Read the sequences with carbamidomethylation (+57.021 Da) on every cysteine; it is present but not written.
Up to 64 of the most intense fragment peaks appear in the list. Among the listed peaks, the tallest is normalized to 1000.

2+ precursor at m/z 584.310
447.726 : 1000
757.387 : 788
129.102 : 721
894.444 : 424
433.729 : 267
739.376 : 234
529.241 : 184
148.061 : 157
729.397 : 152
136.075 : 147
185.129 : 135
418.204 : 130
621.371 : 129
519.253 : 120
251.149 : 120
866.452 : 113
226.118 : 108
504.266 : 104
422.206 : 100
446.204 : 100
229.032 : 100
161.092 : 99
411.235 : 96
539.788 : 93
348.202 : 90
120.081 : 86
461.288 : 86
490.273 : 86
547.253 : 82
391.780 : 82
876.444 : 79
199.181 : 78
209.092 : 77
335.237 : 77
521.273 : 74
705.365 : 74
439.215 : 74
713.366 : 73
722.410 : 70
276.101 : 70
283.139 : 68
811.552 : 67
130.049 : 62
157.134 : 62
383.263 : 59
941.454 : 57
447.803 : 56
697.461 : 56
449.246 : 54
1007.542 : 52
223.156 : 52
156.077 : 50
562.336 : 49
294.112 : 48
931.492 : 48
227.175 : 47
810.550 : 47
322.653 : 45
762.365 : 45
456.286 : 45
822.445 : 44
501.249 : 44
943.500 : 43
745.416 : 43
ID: KN[Ammonia-loss]GYTPLHIAA - leaning, 75%
Assigned peaks:
- 447.726: b8++
- 757.387: b7
- 894.444: b8
- 739.376: b7-H2O
- 529.241: b5-H2O
- 729.397: a7
- 136.075: Imm-Y
- 185.129: int IA
- 621.371: y6
- 519.253: a5
- 251.149: int LH
- 866.452: a8
- 226.118: b2
- 504.266: b9++
- 446.204: b4
- 161.092: y2
- 411.235: y4
- 539.788: b10++
- 348.202: int PLH
- 461.288: int PLHI
- 547.253: b5
- 876.444: b8-H2O
- 209.092: b2-NH3
- 439.215: b8-NH3++
- 722.410: y7
- 283.139: b3
- 157.134: int IA-CO
- 449.246: int TPLH
- 1007.542: b9
- 223.156: int LH-CO
- 322.653: b6++

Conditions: Sample species: Homo sapiens. Experimental condition: material: frontal cortex; clinical group: Alzheimer's disease. The digest was prepared with Lys-N. Instrument: Orbitrap Eclipse; fragmentation: HCD.